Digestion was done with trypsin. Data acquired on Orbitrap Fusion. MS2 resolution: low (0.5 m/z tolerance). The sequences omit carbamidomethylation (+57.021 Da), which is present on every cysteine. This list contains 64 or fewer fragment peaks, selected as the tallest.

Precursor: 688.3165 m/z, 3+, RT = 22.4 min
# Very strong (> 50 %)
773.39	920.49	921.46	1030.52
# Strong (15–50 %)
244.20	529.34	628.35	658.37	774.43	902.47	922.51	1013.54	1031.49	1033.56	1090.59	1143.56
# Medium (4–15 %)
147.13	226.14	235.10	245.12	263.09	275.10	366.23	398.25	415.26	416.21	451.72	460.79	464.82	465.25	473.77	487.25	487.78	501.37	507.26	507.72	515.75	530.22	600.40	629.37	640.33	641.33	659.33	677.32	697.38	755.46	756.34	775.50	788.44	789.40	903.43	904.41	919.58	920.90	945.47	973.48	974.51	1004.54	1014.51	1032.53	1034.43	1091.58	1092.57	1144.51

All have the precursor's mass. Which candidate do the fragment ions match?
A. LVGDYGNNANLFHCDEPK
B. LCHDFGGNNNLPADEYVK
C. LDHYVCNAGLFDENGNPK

Candidate C.

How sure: confident
Ions assigned: 147.13: y1; 226.14: y2-H2O; 244.20: y2; 366.23: b3; 398.25: y4-NH3; 415.26: y4; 460.79: y8 2+; 487.25: b8 2+; 515.75: b9 2+; 529.34: y5 or b4; 600.40: a5; 628.35: b5; 640.33: y6-H2O; 641.33: y6-NH3; 658.37: y6; 659.33: y6 isotope; 755.46: y7-H2O; 756.34: y7-NH3; 773.39: y7; 774.43: y7 isotope; 788.44: b6; 902.47: b7; 920.49: y8; 945.47: a8; 973.48: b8; 974.51: b8 isotope; 1030.52: b9; 1031.49: b9 isotope; 1033.56: y9; 1034.43: y9 isotope; 1090.59: y10; 1091.58: y10 isotope; 1143.56: b10; 1144.51: b10 isotope